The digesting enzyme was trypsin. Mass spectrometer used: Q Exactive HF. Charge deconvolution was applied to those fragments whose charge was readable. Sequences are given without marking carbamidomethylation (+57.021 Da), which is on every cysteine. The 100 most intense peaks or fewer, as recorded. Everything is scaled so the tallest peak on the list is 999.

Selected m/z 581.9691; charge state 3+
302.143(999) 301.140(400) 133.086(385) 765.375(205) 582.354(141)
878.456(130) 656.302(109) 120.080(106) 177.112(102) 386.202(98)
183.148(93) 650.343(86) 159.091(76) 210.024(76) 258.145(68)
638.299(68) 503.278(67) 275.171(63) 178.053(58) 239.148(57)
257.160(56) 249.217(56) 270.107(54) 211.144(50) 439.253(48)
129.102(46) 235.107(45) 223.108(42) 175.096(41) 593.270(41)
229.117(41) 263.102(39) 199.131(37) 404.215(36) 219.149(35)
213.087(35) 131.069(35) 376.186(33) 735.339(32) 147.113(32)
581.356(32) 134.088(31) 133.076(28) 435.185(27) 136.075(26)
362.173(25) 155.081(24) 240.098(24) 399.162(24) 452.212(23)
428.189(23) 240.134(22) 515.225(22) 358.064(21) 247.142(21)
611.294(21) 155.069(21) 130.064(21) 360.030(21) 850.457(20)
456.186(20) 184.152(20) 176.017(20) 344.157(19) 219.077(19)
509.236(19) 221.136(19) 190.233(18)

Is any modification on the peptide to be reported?
No, there is none to report.

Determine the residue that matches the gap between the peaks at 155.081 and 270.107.
The spacing of 115.026 matches aspartate (D), whose residue mass is 115.027.

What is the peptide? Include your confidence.
GPDWSIPILDFVEQK
Confidence in the match: very strong, 99%
Also possible: n/a

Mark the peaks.
120.080 -> immonium F, 129.102 -> y1-H2O, 147.113 -> y1, 155.081 -> b2, 159.091 -> immonium W, 257.160 -> y2-H2O, 258.145 -> y2-NH3, 270.107 -> b3, 275.171 -> y2, 362.173 -> int. DFV, 376.186 -> int. LDF, 386.202 -> y3-H2O, 399.162 -> int. PDW, 404.215 -> y3, 428.189 -> a4, 439.253 -> int. PILD, 456.186 -> b4, 503.278 -> y4, 650.343 -> y5, 656.302 -> b6, 735.339 -> b7-H2O, 765.375 -> y6, 878.456 -> y7

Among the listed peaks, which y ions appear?
y1, y2, y3, y4, y5, y6 and y7.

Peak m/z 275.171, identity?
At m/z 275.171 the ion is y2, which denotes the last 2 residues (QK), charge 1+.